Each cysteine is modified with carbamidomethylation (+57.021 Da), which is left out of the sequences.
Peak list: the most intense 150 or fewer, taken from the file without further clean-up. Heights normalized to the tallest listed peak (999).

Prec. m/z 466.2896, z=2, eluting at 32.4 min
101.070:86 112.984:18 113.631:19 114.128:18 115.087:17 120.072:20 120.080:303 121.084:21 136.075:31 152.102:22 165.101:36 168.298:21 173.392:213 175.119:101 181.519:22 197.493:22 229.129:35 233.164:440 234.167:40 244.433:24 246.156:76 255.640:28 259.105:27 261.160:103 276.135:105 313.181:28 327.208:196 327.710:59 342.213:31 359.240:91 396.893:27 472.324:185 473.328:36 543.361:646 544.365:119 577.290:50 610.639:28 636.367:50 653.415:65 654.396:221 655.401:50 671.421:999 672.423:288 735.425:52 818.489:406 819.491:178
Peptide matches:
1. IFQALLAR (near certain)
Mass error: -0.5 ppm; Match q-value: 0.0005; Organism: Ferrimicrobium acidiphilum; Observed mass: 930.565 Da; Residues whose order the peaks leave open: none
Peak assignments:
671.421 → y6
543.361 → y5
233.164 → a2
818.489 → y7
120.080 → imm(F)
672.423 → y6 13C
654.396 → y6-NH3
472.324 → y4
819.491 → y7 13C
544.365 → y5 13C
276.135 → int. FQ
261.160 → b2
175.119 → y1
359.240 → y3
101.070 → imm(Q)
246.156 → y2
655.401 → y6-NH3 13C
234.167 → a2 13C
473.328 → y4 13C
229.129 → y2-NH3
342.213 → y3-NH3
121.084 → imm(F) 13C

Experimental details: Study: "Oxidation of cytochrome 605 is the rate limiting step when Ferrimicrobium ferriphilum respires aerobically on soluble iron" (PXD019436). The biological material was derived from Ferrimicrobium acidiphilum DSM 19497. The sample: run type: fraction series; strain: DSM 19497; material: cells; fraction: basic reverse phase fraction 07. Peptides were produced with trypsin as the protease. Instrument: Orbitrap Fusion, HCD.